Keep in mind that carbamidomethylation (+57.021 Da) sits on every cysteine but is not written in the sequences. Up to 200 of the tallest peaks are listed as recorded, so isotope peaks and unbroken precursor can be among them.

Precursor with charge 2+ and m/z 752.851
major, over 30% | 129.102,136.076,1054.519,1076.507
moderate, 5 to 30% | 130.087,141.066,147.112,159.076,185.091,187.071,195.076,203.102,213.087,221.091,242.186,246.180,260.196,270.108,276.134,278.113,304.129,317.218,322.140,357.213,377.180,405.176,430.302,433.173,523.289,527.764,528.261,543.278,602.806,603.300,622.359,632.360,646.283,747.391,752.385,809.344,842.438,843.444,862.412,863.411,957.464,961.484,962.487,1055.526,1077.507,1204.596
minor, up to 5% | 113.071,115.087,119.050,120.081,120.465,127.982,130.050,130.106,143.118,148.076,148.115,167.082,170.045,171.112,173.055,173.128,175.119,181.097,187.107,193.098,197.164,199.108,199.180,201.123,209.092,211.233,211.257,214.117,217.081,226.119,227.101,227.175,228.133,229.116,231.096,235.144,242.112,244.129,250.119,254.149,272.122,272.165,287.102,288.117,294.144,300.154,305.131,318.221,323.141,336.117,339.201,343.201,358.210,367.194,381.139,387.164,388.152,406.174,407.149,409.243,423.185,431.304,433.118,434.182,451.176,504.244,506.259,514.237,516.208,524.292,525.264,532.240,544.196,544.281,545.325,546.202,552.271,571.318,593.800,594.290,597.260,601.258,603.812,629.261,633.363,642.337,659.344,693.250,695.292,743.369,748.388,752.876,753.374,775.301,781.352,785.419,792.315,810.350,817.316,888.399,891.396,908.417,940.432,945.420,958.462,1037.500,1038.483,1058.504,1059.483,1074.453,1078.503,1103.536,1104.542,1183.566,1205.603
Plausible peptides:
#1 YGTEPDGYVNYVK, 0.99
Fragment annotation: 129.102 (y1-H2O), 130.087 (y1-NH3), 130.106 (y1-H2O iso1), 136.076 (imm. Y), 147.112 (y1), 148.115 (y1 iso1), 193.098 (a2), 221.091 (b2), 246.180 (y2), 270.108 (PDG internal), 288.117 (GTE internal), 294.144 (a3), 304.129 (b3-H2O), 305.131 (b3-H2O iso1), 322.140 (b3), 323.141 (b3 iso1), 336.117 (DGY internal), 377.180 (YVN internal), 409.243 (y3), 423.185 (a4), 433.173 (b4-H2O), 434.182 (b4-H2O iso1), 451.176 (b4), 506.259 (y4-NH3), 523.289 (y4), 524.292 (y4 iso1), 527.764 (y9++), 528.261 (y9++ iso1), 532.240 (PDGYV internal), 622.359 (y5), 646.283 (PDGYVN internal), 785.419 (y6), 842.438 (y7), 843.444 (y7 iso1), 940.432 (y8-NH3), 957.464 (y8), 958.462 (y8 iso1), 1037.500 (y9-NH3), 1054.519 (y9), 1055.526 (y9 iso1), 1183.566 (y10)
Probably co-isolated: ADLKDVDDSDLGLK, charge 2, m/z 752.38; its peaks: 187.071 (b2), 260.196 (y2), 300.154 (b3), 317.218 (y3), 430.302 (y4), 543.278 (b5), 545.325 (y5), 632.360 (y6), 642.337 (b6), 747.391 (y7), 862.412 (y8), 961.484 (y9), 1074.453 (b10), 1076.507 (y10), 1204.596 (y11)

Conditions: Proteins were subjected to digestion with trypsin. The instrument in this experiment was Q Exactive HF.